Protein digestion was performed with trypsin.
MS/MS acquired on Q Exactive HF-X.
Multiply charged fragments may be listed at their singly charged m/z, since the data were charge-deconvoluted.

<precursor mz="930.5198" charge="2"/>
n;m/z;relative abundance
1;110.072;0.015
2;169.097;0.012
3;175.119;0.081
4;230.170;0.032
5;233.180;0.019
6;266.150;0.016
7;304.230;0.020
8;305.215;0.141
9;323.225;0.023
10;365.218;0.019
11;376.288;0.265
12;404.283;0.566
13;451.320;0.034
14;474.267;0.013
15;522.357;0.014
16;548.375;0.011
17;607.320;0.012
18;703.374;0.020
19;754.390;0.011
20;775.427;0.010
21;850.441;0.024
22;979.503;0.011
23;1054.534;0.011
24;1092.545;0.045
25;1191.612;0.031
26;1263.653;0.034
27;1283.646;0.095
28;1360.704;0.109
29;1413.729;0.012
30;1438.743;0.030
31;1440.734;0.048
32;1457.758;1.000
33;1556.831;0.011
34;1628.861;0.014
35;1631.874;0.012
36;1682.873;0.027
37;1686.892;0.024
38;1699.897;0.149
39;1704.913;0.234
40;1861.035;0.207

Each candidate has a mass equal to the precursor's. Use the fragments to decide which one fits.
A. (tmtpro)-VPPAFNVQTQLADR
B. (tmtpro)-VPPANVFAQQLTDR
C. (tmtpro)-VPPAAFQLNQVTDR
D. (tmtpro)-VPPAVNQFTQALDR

D, i.e. (tmtpro)-VPPAVNQFTQALDR.

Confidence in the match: confident, 99%
Assigned peaks:
404.28	b1
376.29	a1
305.22	tag ion
175.12	y1
1092.55	y9
1191.61	y10
1438.74	y13-H2O
850.44	y7
703.37	y6
365.22	internal PPAV
266.15	internal PPA
474.27	y4
607.32	internal PPAVNQ